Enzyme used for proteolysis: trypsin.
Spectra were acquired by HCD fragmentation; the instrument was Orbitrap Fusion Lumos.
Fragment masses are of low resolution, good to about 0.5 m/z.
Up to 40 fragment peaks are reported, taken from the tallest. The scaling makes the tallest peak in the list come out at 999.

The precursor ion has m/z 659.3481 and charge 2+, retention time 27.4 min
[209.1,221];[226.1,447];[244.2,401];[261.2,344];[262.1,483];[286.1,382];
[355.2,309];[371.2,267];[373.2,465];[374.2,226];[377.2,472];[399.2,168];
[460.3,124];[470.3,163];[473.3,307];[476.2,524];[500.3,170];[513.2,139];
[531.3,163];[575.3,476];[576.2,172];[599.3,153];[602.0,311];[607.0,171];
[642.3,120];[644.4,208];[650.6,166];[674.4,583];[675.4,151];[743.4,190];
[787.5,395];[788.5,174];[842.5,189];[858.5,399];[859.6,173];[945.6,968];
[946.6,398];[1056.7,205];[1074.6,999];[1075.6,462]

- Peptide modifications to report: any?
  No modification to report.

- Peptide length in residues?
  Its length is 12 residues.

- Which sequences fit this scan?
  1. DKESAIVVVDDK	near certain

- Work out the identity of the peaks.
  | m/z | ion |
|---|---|
| 1074.6 | y10 |
| 945.6 | y9 |
| 674.4 | y6 |
| 476.2 | y4 |
| 262.1 | y2 |
| 575.3 | y5 |
| 377.2 | y3 |
| 373.2 | b3 |
| 1075.6 | y10 isotope |
| 226.1 | b2-H2O |
| 244.2 | b2 |
| 858.5 | y8 |
| 946.6 | y9 isotope |
| 787.5 | y7 |
| 602.0 | y11(2+) |
| 355.2 | b3-H2O |
| 473.3 | y9(2+) |
| 644.4 | b6 |
| 1056.7 | b10 |
| 743.4 | b7 |
| 842.5 | b8 |
| 788.5 | y7 isotope |
| 859.6 | y8 isotope |
| 576.2 | y5 isotope |
| 650.6 | precursor-H2O(2+) |
| 531.3 | b5 |
| 675.4 | y6 isotope |
| 513.2 | b5-H2O |
| 460.3 | b4 |

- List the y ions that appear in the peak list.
  y2, y3, y4, y5, y6, y7, y8, y9, y10 and y11.